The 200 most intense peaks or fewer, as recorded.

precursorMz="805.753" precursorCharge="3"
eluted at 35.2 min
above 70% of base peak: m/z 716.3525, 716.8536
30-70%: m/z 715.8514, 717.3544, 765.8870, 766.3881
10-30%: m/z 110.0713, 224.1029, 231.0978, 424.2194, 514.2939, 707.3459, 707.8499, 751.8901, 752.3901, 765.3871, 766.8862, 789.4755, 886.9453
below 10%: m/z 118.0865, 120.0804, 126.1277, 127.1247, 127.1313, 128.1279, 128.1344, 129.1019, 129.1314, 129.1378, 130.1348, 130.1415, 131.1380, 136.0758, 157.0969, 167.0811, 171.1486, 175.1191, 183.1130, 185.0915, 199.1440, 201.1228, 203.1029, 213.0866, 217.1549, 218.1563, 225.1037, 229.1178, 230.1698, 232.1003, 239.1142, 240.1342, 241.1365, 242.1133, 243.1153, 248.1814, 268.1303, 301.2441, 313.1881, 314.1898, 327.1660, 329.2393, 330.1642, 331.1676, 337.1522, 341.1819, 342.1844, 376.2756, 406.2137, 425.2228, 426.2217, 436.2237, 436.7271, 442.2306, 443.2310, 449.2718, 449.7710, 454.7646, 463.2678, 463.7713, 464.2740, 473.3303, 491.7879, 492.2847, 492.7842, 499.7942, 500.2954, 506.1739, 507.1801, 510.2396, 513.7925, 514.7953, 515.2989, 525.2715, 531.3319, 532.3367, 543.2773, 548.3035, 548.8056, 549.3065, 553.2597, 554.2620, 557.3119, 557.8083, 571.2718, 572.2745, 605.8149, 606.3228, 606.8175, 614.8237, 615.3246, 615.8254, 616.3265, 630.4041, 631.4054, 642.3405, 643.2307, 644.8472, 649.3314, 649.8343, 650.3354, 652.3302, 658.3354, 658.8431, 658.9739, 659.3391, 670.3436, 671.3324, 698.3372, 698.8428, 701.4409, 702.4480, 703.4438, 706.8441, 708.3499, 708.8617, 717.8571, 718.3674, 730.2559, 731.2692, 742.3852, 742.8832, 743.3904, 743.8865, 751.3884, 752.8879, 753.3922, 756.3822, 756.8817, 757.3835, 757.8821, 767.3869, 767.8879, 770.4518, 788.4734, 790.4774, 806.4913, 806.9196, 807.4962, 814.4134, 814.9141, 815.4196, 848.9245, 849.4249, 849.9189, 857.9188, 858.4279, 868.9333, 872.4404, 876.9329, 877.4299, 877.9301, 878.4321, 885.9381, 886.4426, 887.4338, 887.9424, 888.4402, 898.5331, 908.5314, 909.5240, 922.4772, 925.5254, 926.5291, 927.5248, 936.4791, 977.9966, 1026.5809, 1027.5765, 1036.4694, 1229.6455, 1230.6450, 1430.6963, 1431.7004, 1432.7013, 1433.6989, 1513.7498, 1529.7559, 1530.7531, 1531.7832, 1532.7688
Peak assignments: 118.09: y1 +V | 217.15: y2 +V | 857.92: y17²⁺ | 329.24: b1 +(tmt)-V | 531.33: b3 +TT | 630.40: b4 +V | 701.44: b5 +A | 788.47: b6 +S | 925.53: b7 +H | 463.27: b7²⁺ | 1026.58: b8 +T | 513.79: b8²⁺ | 557.31: b9²⁺ +S | 614.82: b10²⁺ +D | 658.34: b11²⁺ +S | 1430.70: b12 +D | 715.85: b12²⁺ | 1529.76: b13 +V | 765.39: b13²⁺ | 885.94: b16²⁺ +PSG | 199.14: y2-H2O | 548.30: b9-H2O²⁺ | 605.81: b10-H2O²⁺ | 649.33: b11-H2O²⁺ | 706.84: b12-H2O²⁺ | 756.38: b13-H2O²⁺ | 876.93: b16-H2O²⁺ | 301.24: a1 | 224.10: internal PSG-H2O | 242.11: internal PSG | 330.16: internal VTE | 341.18: internal VPSG | 442.23: internal PSGVT | 571.27: internal PSGVTE | 110.07: immonium H | 230.17: whole tag | 126.13: reporter | 127.12: reporter | 127.13: reporter | 128.13: reporter | 128.13: reporter | 129.13: reporter | 129.14: reporter | 130.13: reporter | 130.14: reporter | 131.14: reporter | 218.16: y2 iso1 | 225.10: internal PSG-H2O iso1 | 243.12: internal PSG iso1 | 331.17: internal VTE iso1 | 342.18: internal VPSG iso1 | 443.23: internal PSGVT iso1 | 532.34: b3 iso1 | 548.81: b9-H2O²⁺ iso1 | 549.31: b9-H2O²⁺ iso2 | 615.32: b10²⁺ iso1 | 615.83: b10²⁺ iso2 | 616.33: b10²⁺ iso3 | 631.41: b4 iso1 | 649.83: b11-H2O²⁺ iso1 | 650.34: b11-H2O²⁺ iso2 | 658.84: b11²⁺ iso1 | 659.34: b11²⁺ iso2 | 702.45: b5 iso1 | 858.43: y17²⁺ iso1 | 926.53: b7 iso1 | 927.52: b7 iso2 | 1027.58: b8 iso1
Peptide candidates:
1. (tmt)-VTTVASHTSDSDVPSGVTEVVV [99%]
Modifications: a TMT 6/10/11-plex tag on the N-terminus
Calculated mass: 2414.2380 Da
Share of listed intensity explained: 29%
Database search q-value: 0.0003
Protein match: Clusterin (CLU, P10909)
Taxon: Homo sapiens
Peptide ends: one end was not made by the enzyme

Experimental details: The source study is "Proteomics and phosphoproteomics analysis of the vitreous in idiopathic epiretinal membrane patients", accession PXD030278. In terms of species, the sample is from Homo sapiens. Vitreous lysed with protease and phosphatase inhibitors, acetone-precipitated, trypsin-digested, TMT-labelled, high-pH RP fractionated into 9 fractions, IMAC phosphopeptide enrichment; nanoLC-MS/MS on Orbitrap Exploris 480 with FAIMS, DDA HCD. Conditions of this sample: material: vitreous humor. Proteolysis: trypsin. Instrument: Orbitrap Exploris 480; fragmentation: HCD.